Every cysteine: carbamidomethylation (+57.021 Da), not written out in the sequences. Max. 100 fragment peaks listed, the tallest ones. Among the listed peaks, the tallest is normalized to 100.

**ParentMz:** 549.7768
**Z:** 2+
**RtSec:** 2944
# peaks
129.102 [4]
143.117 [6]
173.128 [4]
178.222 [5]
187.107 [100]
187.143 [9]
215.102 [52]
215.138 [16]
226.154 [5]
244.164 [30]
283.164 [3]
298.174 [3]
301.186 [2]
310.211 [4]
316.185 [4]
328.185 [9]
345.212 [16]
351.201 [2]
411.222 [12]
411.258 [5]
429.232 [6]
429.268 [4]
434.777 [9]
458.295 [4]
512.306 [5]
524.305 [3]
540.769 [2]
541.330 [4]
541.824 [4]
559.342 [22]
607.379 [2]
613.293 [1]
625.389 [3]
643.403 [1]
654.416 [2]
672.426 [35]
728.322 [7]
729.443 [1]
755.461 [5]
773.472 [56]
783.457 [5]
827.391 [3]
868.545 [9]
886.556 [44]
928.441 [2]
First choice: GLTVDFDGFK, fairly confident
Modifications: none
Formula: C51H75N11O16
Monoisotopic mass: 1097.5393 Da
Bonds covered: 5 of 9
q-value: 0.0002
Precursor neutral mass: 1097.539 Da
Residues whose order the peaks leave open: G1-L2, F6-D7, G8-K10
Explained peaks: 129.102 -> y_1-H2O, 143.117 -> a_2, 244.164 -> a_3, 351.201 -> y_3, 540.769 -> precursor-H2O²⁺, 613.293 -> y_5, 728.322 -> y_6, 827.391 -> y_7, 928.441 -> y_8

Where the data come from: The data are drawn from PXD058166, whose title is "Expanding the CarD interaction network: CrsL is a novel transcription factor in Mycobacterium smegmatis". Source organism: Mycolicibacterium smegmatis. Sample conditions: material: cells; genotype: wild type (untagged); time: stationary phase (24 h); medium: Middlebrook 7H9 with 0.2% glycerol and 0.05% Tween 80; extract: anti-FLAG immunoprecipitation eluate. The digesting enzyme was trypsin. Data were collected with HCD fragmentation on Orbitrap Fusion Lumos.